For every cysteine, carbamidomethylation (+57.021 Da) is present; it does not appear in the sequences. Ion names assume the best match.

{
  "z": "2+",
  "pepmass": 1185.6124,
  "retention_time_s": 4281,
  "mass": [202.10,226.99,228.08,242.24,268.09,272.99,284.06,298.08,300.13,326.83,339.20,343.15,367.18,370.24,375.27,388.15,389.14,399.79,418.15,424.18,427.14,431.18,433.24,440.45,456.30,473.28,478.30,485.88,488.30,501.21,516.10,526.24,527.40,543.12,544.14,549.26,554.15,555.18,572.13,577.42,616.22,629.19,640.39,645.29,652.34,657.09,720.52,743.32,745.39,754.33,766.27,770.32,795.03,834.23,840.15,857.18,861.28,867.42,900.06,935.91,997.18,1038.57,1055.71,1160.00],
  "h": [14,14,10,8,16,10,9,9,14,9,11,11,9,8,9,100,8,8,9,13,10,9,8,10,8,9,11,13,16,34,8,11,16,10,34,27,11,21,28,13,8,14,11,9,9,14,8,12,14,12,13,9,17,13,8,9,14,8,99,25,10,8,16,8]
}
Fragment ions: y3 +AER = 375.27, y4 +L = 488.30, y5 +Q = 616.22, y6 +E = 745.39, y14^2 = 795.03, y16^2 +PL = 900.06, b2 +SN = 202.10, b3 +W = 388.15, b4 +I = 501.21, b5 +A = 572.13, b3-H2O = 370.24, b5-NH3 = 555.18, b6-NH3 = 652.34, a4 = 473.28, a7 = 754.33, b3 M+1 = 389.14
Suggested sequence: SNWIAPLGPLVNSFEEQLAER
Match confidence: confident
Elemental formula: C107H164N28O33
Precursor mass error: +3.7 ppm
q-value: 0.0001
Taxon: Bacillus subtilis
Neutral mass: 2369.210 Da

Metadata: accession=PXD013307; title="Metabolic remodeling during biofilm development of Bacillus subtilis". Organism: Bacillus subtilis subsp. subtilis NCIB 3610 = ATCC 6051 = DSM 10. Sample details: strain: NCIB 3610; material: pellicle biofilm cells; time: 28 h. Digestion protease: trypsin. Precursor fragmentation: HCD. Low-resolution MS/MS; allow 0.5 m/z on fragment masses.